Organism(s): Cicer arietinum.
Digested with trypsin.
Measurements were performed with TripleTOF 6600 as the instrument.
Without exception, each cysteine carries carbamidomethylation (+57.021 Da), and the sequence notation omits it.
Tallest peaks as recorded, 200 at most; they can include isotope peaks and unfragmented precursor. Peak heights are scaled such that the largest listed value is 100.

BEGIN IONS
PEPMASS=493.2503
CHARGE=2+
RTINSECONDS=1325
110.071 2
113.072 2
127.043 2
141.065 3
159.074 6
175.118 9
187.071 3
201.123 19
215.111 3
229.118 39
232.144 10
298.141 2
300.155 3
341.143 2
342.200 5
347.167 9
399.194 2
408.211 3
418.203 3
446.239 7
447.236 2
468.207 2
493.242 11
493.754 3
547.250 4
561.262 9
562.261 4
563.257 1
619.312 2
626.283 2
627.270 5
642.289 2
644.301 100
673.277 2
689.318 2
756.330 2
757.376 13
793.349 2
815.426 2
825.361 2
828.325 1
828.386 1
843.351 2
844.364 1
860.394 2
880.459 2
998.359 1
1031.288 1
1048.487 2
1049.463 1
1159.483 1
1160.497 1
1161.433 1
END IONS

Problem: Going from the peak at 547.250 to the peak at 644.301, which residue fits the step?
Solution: Delta = 97.051; match: proline (P) (residue mass 97.053).

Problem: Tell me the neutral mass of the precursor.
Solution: 984.486 Da; that is (m/z − 1.00728) times 2.

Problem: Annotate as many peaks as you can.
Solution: y1 = 175.118, y3 = 418.203, y4 = 547.250, y5 = 644.301, y6 = 757.376, b2 = 229.118, b3 = 342.200, y5-H2O = 626.283, y5-NH3 = 627.270, a2 = 201.123, internal PEN = 341.143

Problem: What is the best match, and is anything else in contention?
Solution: DLIPENER (prob. 99%)

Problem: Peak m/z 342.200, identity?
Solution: For m/z 342.200, the assignment is b3: the first 3 residues (DLI), charge 1+.

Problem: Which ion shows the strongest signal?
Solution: The signal at m/z 644.301 corresponds to y5, namely the last 5 residues (PENER), charge 1+.

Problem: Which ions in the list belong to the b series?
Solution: b2 and b3.

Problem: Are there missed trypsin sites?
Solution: No.